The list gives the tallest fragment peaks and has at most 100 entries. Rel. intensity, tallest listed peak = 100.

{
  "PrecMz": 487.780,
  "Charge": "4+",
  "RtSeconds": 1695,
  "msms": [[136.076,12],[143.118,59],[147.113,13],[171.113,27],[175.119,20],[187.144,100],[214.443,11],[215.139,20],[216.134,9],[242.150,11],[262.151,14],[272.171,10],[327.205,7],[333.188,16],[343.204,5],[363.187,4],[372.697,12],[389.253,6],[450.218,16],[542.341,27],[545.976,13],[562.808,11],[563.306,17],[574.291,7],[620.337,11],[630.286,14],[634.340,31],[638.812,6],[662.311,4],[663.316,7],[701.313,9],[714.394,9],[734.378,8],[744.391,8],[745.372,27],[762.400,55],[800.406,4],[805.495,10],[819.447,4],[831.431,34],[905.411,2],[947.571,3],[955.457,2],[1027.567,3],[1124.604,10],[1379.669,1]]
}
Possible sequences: {"AVAAPTKGKPPVPNSTVSAR": "99%"}
Monoisotopic mass: 1947.0902 Da; Intensity explained: 33%; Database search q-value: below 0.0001; Organism: Mus musculus; Residues the ladder does not order: A1-V2, P5-K9, P11-V12, S15-V17, S18-A19
Assigned peaks:
a(2) 143.118
b(2) 171.113
y(1) 175.119
b(3) 242.150
internal PTK 327.205
y(3) 333.188
y(16)^3 545.976
y(11)^2 562.808
y(6) 620.337
y(7) 734.378
y(8) 831.431
y(10) 1027.567
y(11) 1124.604

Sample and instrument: Sample: Mus musculus. The sample: material: nuclear extract; extract: GFP-trap immunoprecipitate. Proteolysis was carried out with trypsin. The spectra come from Q Exactive HF-X, and fragmentation was by HCD.